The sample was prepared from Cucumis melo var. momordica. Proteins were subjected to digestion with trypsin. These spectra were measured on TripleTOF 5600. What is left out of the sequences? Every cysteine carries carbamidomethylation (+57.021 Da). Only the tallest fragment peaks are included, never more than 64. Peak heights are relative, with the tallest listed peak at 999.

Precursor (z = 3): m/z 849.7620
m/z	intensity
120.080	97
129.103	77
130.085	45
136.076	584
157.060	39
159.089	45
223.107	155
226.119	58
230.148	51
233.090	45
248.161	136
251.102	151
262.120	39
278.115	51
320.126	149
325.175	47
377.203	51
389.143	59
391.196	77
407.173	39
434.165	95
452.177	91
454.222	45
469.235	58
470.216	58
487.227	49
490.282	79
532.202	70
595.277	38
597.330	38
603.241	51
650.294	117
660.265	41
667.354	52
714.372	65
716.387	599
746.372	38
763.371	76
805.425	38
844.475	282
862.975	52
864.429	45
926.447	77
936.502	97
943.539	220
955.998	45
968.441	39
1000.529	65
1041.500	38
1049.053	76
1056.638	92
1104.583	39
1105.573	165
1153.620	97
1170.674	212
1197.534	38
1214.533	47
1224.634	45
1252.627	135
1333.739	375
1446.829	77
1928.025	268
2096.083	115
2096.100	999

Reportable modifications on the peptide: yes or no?
No.

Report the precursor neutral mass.
2546.264 Da, i.e. (m/z − 1.00728) × 3.

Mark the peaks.
y2: 248.16
y3: 377.20
y4: 490.28
y6: 716.39
y7: 844.48
y8: 943.54
y9: 1056.64
y10: 1170.67
y11: 1333.74
y12: 1446.83
y16: 1928.03
y18: 2096.10
y19^2: 1105.57
b2: 251.10
b4: 452.18
b11: 1214.53
y1-18: 129.10
y1-17: 130.09
y2-18: 230.15
y16-17^2: 956.00
b2-18: 233.09
b3-18: 320.13
b4-18: 434.17
b5-17: 532.20
b6-17: 603.24
b7-17: 660.27
b11-17: 1197.53
a2: 223.11
int PAG: 226.12
int FN: 262.12
int NY: 278.12
int NYL: 391.20
int PAGFN: 487.23
int PAGFNY: 650.29
immonium F: 120.08
immonium Y: 136.08

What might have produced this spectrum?
1. YSSNPAGFNYLYNLVKPEIETK - firm

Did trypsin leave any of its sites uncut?
Missed cleavages: none.